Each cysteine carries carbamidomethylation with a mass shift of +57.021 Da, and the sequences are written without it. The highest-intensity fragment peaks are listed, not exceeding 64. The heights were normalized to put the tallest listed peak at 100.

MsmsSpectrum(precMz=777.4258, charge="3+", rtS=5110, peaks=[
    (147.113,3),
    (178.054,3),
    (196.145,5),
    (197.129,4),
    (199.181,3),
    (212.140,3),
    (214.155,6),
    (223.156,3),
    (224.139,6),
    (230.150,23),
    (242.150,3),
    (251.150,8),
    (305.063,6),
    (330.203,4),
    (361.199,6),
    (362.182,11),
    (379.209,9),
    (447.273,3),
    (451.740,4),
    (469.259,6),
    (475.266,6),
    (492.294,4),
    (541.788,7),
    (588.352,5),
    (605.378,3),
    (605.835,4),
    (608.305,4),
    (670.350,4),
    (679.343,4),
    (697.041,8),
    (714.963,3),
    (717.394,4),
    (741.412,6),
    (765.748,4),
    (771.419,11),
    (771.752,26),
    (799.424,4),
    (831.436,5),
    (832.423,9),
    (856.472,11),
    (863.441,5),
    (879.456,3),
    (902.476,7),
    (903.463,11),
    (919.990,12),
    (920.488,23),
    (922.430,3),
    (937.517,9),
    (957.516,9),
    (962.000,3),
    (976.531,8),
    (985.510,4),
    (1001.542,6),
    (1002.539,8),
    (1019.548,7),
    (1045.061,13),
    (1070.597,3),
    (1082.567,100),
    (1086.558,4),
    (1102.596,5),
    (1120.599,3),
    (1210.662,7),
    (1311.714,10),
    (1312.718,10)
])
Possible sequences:
1) QLHLLEDAVTKPELRPCPTL - 99%
PTMs: only the fixed ones
Chemical formula: C103H172N28O31S
Monoisotopic mass: 2329.2464 Da
Intensity explained: 81%
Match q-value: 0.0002
Protein match: Agrin (Agrn, A2ASQ1)
Location: 1931-1950
Taxon: Mus musculus
Observed mass: 2329.256 Da
Order taken from the database: Q1-L2, E6-D7, L14-C17, P18-L20
Annotation: 330.203: y3, 856.472: y7, 985.510: y8, 1082.567: y9, 541.788: y9++, 1210.662: y10, 605.835: y10++, 1311.714: y11, 741.412: y13++, 863.441: y15++, 919.990: y16++, 976.531: y17++, 1045.061: y18++, 697.041: y18+++, 242.150: b2, 379.209: b3, 492.294: b4, 605.378: b5, 920.488: b8, 1019.548: b9, 1120.599: b10, 224.139: b2-H2O, 361.199: b3-H2O, 362.182: b3-NH3, 475.266: b4-NH3, 588.352: b5-NH3, 717.394: b6-NH3, 831.436: b7-H2O, 832.423: b7-NH3, 902.476: b8-H2O, 903.463: b8-NH3, 451.740: b8-H2O++, 1001.542: b9-H2O, 1102.596: b10-H2O, 214.155: a2, 771.419: p-H2O+++, 771.752: p-NH3+++, 212.140: int. TK-H2O, 223.156: int. LH-CO, 230.150: int. TK, 251.150: int. LH, 1312.718: y11 iso1

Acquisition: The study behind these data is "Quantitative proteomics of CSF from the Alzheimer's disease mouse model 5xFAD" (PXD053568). The specimen is from Mus musculus. Conditions of this sample: material: cerebrospinal fluid. Digestion was done with trypsin. Instrument: Q Exactive HF (fragmentation by HCD).